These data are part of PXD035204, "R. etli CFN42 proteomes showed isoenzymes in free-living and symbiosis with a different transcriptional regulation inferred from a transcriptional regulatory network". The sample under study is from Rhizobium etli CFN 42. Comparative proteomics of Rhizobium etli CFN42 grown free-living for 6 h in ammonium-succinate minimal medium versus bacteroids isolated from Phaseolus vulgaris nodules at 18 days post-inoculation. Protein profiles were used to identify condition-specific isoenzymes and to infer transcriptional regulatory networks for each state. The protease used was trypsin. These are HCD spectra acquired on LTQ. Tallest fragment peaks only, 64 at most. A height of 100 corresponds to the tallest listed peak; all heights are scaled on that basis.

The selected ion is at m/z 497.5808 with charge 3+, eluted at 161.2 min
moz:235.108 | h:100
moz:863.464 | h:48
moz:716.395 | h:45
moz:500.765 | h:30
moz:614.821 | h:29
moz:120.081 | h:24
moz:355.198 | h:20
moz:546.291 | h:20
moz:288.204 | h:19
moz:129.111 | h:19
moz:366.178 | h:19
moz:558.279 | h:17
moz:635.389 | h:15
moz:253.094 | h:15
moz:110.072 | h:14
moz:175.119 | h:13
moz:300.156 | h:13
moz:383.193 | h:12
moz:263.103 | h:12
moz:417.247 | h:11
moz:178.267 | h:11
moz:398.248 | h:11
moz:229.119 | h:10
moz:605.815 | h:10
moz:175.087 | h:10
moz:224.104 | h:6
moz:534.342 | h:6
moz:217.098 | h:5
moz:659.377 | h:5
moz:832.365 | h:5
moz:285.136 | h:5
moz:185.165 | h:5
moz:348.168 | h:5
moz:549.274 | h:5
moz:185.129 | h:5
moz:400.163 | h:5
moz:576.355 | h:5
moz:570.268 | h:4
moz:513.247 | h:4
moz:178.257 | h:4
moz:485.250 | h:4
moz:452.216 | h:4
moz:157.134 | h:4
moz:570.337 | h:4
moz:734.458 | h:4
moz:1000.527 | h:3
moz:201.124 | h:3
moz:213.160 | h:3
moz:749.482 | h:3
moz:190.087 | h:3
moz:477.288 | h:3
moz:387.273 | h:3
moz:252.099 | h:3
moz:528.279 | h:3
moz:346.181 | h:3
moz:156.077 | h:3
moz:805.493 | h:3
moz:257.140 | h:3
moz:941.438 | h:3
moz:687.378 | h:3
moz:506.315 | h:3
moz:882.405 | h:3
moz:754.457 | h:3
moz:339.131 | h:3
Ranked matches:
1) DFLDHFGLEELR (almost certain, 99%)
PTMs: none | Elemental formula: C68H99N17O21 | Calculated mass: 1489.7201 Da | Error: +0.3 ppm | Intensity explained: 70% | Backbone bonds with an ion: 10 of 11 | Protein match: Transcriptional regulator protein (RHE_CH01822, Q2K971)
Peak annotations:
- y1, 175.119
- y2, 288.204
- y3, 417.247
- y4, 546.291
- y5, 659.377
- y6, 716.395
- y7, 863.464
- y8, 1000.527
- y8^2, 500.765
- y9^2, 558.279
- y10^2, 614.821
- b2, 263.103
- b7, 832.365
- y4-H2O, 528.279
- y9-H2O^2, 549.274
- y10-H2O^2, 605.815
- a2, 235.108
- internal LD-CO, 201.124
- internal LD, 229.119
- internal DH, 253.094
- internal HF-CO, 257.140
- internal HF, 285.136
- internal GLE, 300.156
- internal LDH, 366.178
- internal DHF, 400.163
- internal FLDH, 513.247
- immonium H, 110.072
- immonium F, 120.081